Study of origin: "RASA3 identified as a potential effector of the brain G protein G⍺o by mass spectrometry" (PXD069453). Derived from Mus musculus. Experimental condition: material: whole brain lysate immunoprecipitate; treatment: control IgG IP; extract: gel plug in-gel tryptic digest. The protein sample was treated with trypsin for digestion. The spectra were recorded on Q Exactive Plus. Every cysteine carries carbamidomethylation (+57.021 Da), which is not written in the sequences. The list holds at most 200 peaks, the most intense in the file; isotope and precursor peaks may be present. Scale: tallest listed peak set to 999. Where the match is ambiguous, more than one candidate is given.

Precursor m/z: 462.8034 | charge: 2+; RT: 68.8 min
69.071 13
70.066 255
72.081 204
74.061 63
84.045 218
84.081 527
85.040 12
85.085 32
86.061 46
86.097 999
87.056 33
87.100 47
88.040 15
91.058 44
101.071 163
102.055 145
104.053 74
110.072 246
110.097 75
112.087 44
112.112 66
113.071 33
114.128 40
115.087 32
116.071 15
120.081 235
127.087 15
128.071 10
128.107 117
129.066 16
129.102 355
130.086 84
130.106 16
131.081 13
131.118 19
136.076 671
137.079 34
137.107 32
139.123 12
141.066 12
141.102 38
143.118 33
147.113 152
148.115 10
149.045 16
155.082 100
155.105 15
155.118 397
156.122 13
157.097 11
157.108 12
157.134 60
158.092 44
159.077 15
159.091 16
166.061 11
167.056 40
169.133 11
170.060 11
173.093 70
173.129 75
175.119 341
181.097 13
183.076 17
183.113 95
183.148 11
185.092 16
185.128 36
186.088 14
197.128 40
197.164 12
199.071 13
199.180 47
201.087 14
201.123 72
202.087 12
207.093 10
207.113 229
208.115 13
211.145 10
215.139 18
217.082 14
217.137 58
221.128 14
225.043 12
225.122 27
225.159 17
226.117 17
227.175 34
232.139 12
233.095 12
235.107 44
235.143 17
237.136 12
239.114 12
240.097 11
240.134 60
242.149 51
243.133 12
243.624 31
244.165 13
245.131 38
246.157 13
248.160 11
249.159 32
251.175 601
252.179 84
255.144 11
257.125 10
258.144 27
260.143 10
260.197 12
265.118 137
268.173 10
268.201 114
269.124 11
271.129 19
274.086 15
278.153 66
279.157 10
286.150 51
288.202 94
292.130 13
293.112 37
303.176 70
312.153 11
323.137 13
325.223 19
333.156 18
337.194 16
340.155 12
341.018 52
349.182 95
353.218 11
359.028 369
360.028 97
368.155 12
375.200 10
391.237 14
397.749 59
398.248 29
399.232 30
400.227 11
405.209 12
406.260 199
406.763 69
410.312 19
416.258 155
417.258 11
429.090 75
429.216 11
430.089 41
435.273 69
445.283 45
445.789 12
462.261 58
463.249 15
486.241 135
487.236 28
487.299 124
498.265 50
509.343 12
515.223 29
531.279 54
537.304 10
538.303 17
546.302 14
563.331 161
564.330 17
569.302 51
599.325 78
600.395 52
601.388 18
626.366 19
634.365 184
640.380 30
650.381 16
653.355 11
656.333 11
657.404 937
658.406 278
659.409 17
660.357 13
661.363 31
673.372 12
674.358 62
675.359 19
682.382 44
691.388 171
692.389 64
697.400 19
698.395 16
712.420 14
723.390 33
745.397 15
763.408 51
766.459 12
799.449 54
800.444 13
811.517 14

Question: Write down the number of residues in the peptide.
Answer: Peptide length = 8 residues.

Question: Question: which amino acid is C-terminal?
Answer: It is arginine (R).

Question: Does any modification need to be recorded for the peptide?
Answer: None.

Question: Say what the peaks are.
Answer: 70.066 [P immonium], 72.081 [V immonium], 84.045 [Q-NH3 immonium], 84.081 [K-NH3 immonium], 85.085 [K-NH3 immonium M+1], 86.097 [L/I immonium], 87.100 [L/I immonium M+1], 101.071 [Q immonium], 112.087 [R-NH3 immonium], 157.108 [y(1)-H2O+], 158.092 [y(1)-NH3+], 175.119 [y(1)+], 211.145 [b(4)-NH3++], 286.150 [y(2)-NH3+], 303.176 [y(2)+], 325.223 [b(3)+], 398.248 [y(3)-H2O+], 399.232 [y(3)-NH3+], 416.258 [y(3)+], 417.258 [y(3)+ M+1], 487.299 [y(4)+], 509.343 [b(5)+]

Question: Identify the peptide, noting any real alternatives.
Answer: KPVLALQR [0.95]

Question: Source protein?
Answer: DNA ligase 3 (Lig3, P97386), residues 55 to 62.

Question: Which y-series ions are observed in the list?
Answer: y1, y2, y3 and y4.

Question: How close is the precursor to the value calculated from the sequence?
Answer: The calculated m/z comes out at 462.8031, for an error of +0.7 ppm.